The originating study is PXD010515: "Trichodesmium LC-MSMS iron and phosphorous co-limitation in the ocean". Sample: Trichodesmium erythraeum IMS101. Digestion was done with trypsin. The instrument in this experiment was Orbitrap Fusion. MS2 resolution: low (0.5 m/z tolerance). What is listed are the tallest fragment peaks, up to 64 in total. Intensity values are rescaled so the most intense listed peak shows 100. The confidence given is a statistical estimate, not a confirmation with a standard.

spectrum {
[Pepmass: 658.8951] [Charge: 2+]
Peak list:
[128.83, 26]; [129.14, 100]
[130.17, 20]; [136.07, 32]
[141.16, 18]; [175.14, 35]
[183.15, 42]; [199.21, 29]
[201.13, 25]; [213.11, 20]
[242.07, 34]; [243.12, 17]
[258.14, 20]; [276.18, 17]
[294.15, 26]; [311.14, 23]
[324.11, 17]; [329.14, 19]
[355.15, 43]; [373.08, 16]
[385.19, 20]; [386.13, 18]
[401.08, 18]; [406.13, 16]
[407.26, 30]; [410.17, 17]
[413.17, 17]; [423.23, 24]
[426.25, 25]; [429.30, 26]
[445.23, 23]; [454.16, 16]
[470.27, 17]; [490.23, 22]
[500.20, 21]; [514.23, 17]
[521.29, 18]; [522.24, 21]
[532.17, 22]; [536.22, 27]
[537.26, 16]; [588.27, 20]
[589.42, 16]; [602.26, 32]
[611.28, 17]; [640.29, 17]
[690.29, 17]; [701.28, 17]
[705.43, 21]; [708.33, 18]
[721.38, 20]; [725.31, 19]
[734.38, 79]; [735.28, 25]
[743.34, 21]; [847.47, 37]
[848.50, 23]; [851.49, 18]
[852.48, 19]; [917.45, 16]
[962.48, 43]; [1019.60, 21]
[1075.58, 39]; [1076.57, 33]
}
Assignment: LKLDLPTLFEK (0.99)
Mods: none; Chemical formula: C63H105N13O17; Theoretical neutral mass: 1315.7751 Da; Intensity explained: 38%; Cleavages seen: 8 of 10; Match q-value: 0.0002; Measured neutral mass: 1315.776 Da; Order taken from the database: P6-T7, E10-K11
Labelled peaks: 129.14 = y1-H2O, 734.38 = y6, 355.15 = b3, 962.48 = y8, 1075.58 = y9, 847.47 = y7, 242.07 = b2, 1076.57 = y9 iso1, 602.26 = y10^2, 536.22 = y4, 735.28 = y6 iso1, 423.23 = y3, 848.50 = y7 iso1, 258.14 = y2-H2O, 276.18 = y2, 470.27 = b4, 406.13 = y3-NH3